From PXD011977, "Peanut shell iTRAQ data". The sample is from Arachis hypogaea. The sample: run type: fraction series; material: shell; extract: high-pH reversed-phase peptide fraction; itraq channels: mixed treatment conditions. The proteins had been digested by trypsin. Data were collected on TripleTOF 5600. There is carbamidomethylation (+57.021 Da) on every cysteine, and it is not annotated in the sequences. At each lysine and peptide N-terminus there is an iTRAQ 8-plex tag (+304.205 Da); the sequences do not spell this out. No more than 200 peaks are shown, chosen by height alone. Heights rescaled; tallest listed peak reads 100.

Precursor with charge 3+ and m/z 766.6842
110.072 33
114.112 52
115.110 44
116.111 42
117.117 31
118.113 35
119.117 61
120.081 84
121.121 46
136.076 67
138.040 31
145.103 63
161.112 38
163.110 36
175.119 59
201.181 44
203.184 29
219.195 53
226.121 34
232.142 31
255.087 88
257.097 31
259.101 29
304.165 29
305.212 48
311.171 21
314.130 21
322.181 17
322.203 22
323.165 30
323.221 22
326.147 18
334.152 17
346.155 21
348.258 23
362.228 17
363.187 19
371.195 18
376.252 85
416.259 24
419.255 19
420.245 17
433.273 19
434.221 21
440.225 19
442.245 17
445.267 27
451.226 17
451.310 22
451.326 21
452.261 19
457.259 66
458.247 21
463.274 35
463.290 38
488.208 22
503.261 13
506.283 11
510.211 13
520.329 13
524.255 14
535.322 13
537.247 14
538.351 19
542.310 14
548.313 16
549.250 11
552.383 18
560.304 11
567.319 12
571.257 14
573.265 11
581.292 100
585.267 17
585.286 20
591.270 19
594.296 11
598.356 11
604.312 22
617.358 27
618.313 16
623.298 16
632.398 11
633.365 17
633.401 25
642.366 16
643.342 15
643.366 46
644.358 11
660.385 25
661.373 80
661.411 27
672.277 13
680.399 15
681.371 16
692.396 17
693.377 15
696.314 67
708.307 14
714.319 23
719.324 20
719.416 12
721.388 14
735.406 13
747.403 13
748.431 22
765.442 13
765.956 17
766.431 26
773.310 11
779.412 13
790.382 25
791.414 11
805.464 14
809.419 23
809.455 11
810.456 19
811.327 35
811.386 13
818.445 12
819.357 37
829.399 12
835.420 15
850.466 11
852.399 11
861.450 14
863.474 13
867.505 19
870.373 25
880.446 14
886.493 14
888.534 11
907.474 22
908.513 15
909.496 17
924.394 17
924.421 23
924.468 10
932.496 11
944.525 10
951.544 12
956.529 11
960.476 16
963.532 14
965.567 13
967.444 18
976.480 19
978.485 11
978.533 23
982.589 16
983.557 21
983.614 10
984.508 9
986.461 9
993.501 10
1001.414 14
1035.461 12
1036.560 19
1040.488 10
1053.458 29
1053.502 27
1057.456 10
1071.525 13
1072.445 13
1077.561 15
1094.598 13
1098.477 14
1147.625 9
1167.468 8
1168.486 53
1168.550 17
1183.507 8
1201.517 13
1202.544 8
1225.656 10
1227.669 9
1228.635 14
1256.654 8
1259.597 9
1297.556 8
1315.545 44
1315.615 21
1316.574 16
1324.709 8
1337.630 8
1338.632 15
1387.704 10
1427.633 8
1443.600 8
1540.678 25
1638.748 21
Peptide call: ASPTPPQFDELDDFAMGR - high, 99%
PTMs: only the fixed ones
Monoisotopic mass: 2297.0941 Da
Share of listed intensity explained: 33%
Bond coverage: 16 of 17
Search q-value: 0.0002
Observed mass: 2297.031 Da
Order taken from the database: P3-T4
Fragment annotation:
| m/z | ion |
|---|---|
| 114.112 | reporter ion |
| 115.110 | reporter ion |
| 116.111 | reporter ion |
| 117.117 | reporter ion |
| 118.113 | reporter ion |
| 119.117 | reporter ion |
| 121.121 | reporter ion |
| 175.119 | y1 |
| 232.142 | y2 |
| 305.212 | cleaved tag |
| 346.155 | y3-NH3 |
| 348.258 | a1 |
| 363.187 | y3 |
| 376.252 | b1 |
| 434.221 | y4 |
| 445.267 | b2-H2O |
| 463.274 | b2 |
| 488.208 | int. PQFD |
| 542.310 | b3-H2O |
| 581.292 | y5 |
| 585.267 | int. PPQFD |
| 643.366 | b4-H2O |
| 644.358 | b4-H2O isotope |
| 661.373 | b4 |
| 696.314 | y6 |
| 714.319 | int. PPQFDE |
| 811.327 | y7 |
| 819.357 | y14++ |
| 924.421 | y8 |
| 965.567 | b7-H2O |
| 983.557 | b7 |
| 1035.461 | y9-H2O |
| 1053.458 | y9 |
| 1168.486 | y10 |
| 1227.669 | b9-H2O |
| 1228.635 | b9-NH3 |
| 1297.556 | y11-H2O |
| 1315.545 | y11 |
| 1443.600 | y12 |
| 1540.678 | y13 |